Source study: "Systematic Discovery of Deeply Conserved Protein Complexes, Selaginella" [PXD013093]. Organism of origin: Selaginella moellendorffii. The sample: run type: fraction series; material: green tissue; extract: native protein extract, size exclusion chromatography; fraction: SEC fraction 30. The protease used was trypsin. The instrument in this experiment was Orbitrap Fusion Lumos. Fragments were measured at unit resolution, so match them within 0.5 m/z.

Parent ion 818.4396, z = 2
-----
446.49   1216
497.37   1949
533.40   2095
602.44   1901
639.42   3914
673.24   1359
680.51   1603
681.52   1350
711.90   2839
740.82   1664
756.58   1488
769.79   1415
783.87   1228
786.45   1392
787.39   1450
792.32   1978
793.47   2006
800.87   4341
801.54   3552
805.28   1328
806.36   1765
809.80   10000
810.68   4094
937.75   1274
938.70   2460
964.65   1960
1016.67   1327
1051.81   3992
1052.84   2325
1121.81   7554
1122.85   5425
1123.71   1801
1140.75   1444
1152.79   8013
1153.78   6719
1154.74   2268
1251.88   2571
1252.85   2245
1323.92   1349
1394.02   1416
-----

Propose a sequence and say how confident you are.
LTVAVTNQEFSSIAR - 0.99

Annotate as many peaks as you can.
m/z 446.49: y4
m/z 533.40: y5
m/z 680.51: y6
m/z 937.75: y8
m/z 938.70: b9-H2O
m/z 1051.81: y9
m/z 1052.84: y9 isotope
m/z 1152.79: y10
m/z 1153.78: y10 isotope
m/z 1251.88: y11
m/z 1252.85: y11 isotope

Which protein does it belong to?
Glucan endo-1,3-beta-D-glucosidase (SELMODRAFT_82448, D8QZ39), residues 59 to 73; it is shared, with other genes numbering 1.

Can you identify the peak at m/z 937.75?
Ion y8 is the peak at m/z 937.75: the last 8 residues (QEFSSIAR), charge 1+.